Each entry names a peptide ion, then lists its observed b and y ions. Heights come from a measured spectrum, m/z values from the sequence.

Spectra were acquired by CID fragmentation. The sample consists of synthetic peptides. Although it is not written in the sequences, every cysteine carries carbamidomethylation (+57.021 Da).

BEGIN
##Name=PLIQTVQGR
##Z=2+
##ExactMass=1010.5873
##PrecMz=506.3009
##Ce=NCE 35
peak  Mass  rel_int  ion
1  211.144  50  b2
2  232.140  10  y2
3  324.228  22  b3
4  360.199  19  y3
5  401.233  8  y7 2+
6  452.287  18  b4
7  457.775  2  y8 2+
8  459.267  22  y4
9  553.334  7  b5
10  560.315  52  y5
11  652.403  5  b6
12  688.374  85  y6
13  780.461  6  b7
14  801.458  100  y7
15  914.542  11  y8
END

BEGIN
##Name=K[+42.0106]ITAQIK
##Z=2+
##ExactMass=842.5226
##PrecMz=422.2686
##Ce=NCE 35
peak  Mass  rel_int  ion
1  147.113  3  y1
2  260.197  3  y2
3  284.197  19  b2
4  385.245  6  b3
5  388.255  2  y3
6  459.293  9  y4
7  560.340  100  y5
8  584.340  3  b5
9  673.424  5  y6
10  697.424  4  b6
END

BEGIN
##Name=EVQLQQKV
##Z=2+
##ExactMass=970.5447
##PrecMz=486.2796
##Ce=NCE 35
peak  Mass  rel_int  ion
1  229.118  24  b2
2  246.181  51  y2
3  357.177  39  b3
4  372.224  68  y6 2+
5  374.240  75  y3
6  421.758  3  y7 2+
7  427.740  100  b7 2+
8  470.261  20  b4
9  502.298  92  y4
10  598.320  25  b5
11  615.382  85  y5
12  726.378  34  b6
13  743.441  54  y6
14  854.473  15  b7
END

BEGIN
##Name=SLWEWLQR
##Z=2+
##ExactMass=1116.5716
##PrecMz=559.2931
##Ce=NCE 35
peak  Mass  rel_int  ion
1  175.119  4  y1
2  201.123  8  b2
3  303.178  14  y2
4  387.203  10  b3
5  416.262  13  y3
6  459.235  100  y6 2+
7  515.777  2  y7 2+
8  516.245  14  b4
9  602.341  25  y4
10  702.325  6  b5
11  731.383  26  y5
12  815.409  13  b6
13  917.463  46  y6
14  943.467  9  b7
END

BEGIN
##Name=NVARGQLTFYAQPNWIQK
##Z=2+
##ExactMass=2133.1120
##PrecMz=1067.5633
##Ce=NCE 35
peak  Mass  rel_int  ion
1  388.255  3  y3
2  441.257  2  b4
3  494.272  2  b9 2+
4  574.335  5  y4
5  575.804  1  b10 2+
6  611.322  2  b11 2+
7  626.337  3  b6
8  688.378  2  y5
9  739.421  6  b7
10  785.430  48  y6
11  840.469  6  b8
12  873.939  9  b15 2+
13  913.489  3  y7
14  925.489  2  y15 2+
15  930.481  3  b16 2+
16  961.008  4  y16 2+
17  984.526  11  y8
18  987.537  16  b9
19  994.510  2  b17 2+
20  1010.542  2  y17 2+
21  1147.589  10  y9
22  1150.600  19  b10
23  1221.637  25  b11
24  1294.658  6  y10
25  1349.696  100  b12
26  1395.706  6  y11
27  1446.749  1  b13
28  1508.790  3  y12
29  1560.792  8  b14
30  1693.870  3  y14
31  1746.871  8  b15
32  1859.955  13  b16
END

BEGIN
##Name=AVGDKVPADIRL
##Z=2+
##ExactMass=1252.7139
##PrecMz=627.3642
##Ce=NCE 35
peak  Mass  rel_int  ion
1  288.203  11  y2
2  343.161  6  b4
3  401.287  100  y3
4  456.287  5  y8 2+
5  471.256  12  b5
6  513.801  5  y9 2+
7  516.314  1  y4
8  542.311  14  y10 2+
9  561.817  10  b11 2+
10  570.325  51  b6
11  587.351  2  y5
12  591.846  3  y11 2+
13  667.377  2  b7
14  684.404  87  y6
15  738.414  2  b8
16  783.472  21  y7
17  853.441  79  b9
18  911.567  5  y8
19  966.525  1  b10
20  1083.616  4  y10
END

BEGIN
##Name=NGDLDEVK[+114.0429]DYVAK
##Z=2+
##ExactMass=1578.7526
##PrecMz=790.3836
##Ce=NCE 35
peak  Mass  rel_int  ion
1  287.099  13  b3
2  317.218  7  y3
3  400.183  6  b4
4  468.761  5  y7 2+
5  480.282  35  y4
6  493.233  2  b8 2+
7  515.210  14  b5
8  533.282  7  y8 2+
9  590.796  6  y9 2+
10  595.309  37  y5
11  644.252  10  b6
12  647.338  36  y10 2+
13  681.812  2  b11 2+
14  704.851  33  y11 2+
15  717.331  11  b12 2+
16  733.362  100  y12 2+
17  743.321  20  b7
18  837.446  84  y6
19  936.515  52  y7
20  985.458  13  b8
21  1065.557  47  y8
22  1100.485  15  b9
23  1180.584  55  y9
24  1263.549  11  b10
25  1293.668  15  y10
26  1362.617  24  b11
27  1408.695  5  y11
28  1433.654  8  b12
END

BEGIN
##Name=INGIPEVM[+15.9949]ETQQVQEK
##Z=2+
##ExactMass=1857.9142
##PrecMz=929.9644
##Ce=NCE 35
peak  Mass  rel_int  ion
1  285.156  4  b3
2  398.240  6  b4
3  404.214  4  y3
4  503.282  3  y4
5  618.300  2  y10 2+
6  624.335  2  b6
7  631.341  4  y5
8  723.404  4  b7
9  731.348  100  y12 2+
10  759.400  5  y6
11  787.890  2  y13 2+
12  816.401  7  y14 2+
13  860.447  5  y7
14  870.439  1  b8
15  873.422  4  y15 2+
16  989.490  3  y8
17  999.482  1  b9
18  1136.525  11  y9
19  1228.588  2  b11
20  1235.594  5  y10
21  1364.636  2  y11
22  1455.715  5  b13
23  1461.689  67  y12
24  1583.773  1  b14
END

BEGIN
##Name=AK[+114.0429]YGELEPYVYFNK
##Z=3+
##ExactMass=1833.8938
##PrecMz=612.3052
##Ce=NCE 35
peak  Mass  rel_int  ion
1  261.156  2  y2
2  314.182  3  b2
3  388.701  4  b6 2+
4  408.224  3  y3
5  453.222  26  b7 2+
6  465.740  100  y7 2+
7  477.246  1  b3
8  501.748  2  b8 2+
9  530.261  3  y8 2+
10  571.287  9  y4
11  583.280  4  b9 2+
12  586.803  2  y9 2+
13  632.814  6  b10 2+
14  663.310  5  b5
15  670.356  5  y5
16  714.346  2  b11 2+
17  761.367  4  y12 2+
18  776.394  7  b6
19  787.880  2  b12 2+
20  833.419  2  y6
21  905.436  40  b7
22  930.472  26  y7
END

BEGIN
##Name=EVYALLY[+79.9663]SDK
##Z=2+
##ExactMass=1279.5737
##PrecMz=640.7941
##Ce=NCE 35
peak  Mass  rel_int  ion
1  229.118  5  b2
2  262.140  3  y2
3  349.172  15  y3
4  392.182  4  b3
5  445.207  56  y7 2+
6  463.219  8  b4
7  526.739  46  y8 2+
8  576.303  17  b5
9  592.201  78  y4
10  689.387  19  b6
11  705.286  100  y5
12  818.370  62  y6
13  889.407  31  y7
14  932.417  10  b7
15  1019.449  3  b8
16  1052.470  31  y8
17  1134.475  5  b9
END

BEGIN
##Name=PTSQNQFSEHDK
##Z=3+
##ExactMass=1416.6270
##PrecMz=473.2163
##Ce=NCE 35
peak  Mass  rel_int  ion
1  147.113  5  y1
2  199.108  11  b2
3  200.103  3  y3 2+
4  262.140  13  y2
5  264.624  22  y4 2+
6  286.140  6  b3
7  308.140  13  y5 2+
8  381.674  22  y6 2+
9  399.199  11  y3
10  414.198  32  b4
11  445.704  17  y7 2+
12  502.725  27  y8 2+
13  528.241  26  y4
14  566.755  5  y9 2+
15  578.755  13  b10 2+
16  610.271  62  y10 2+
17  615.273  100  y5
18  636.268  30  b11 2+
19  656.300  43  b6
20  660.794  99  y11 2+
21  762.342  58  y6
22  803.368  5  b7
23  890.400  3  y7
24  1004.443  1  y8
END

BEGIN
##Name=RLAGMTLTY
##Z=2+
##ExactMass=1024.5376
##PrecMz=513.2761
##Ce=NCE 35
peak  Mass  rel_int  ion
1  182.081  35  y1
2  265.149  3  b5 2+
3  270.192  2  b2
4  283.129  47  y2
5  341.230  3  b3
6  372.215  7  b7 2+
7  396.213  5  y3
8  398.251  2  b4
9  422.739  100  b8 2+
10  497.261  15  y4
11  529.292  19  b5
12  630.339  8  b6
13  685.323  2  y6
14  743.423  69  b7
15  756.360  2  y7
16  844.471  90  b8
END

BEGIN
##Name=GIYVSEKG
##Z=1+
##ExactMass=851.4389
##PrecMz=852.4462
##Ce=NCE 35
peak  Mass  rel_int  ion
1  333.177  16  y3
2  334.176  45  b3
3  420.209  65  y4
4  433.245  35  b4
5  519.277  32  y5
6  520.277  28  b5
7  649.319  93  b6
8  682.341  100  y6
9  777.414  41  b7
10  795.425  8  y7
END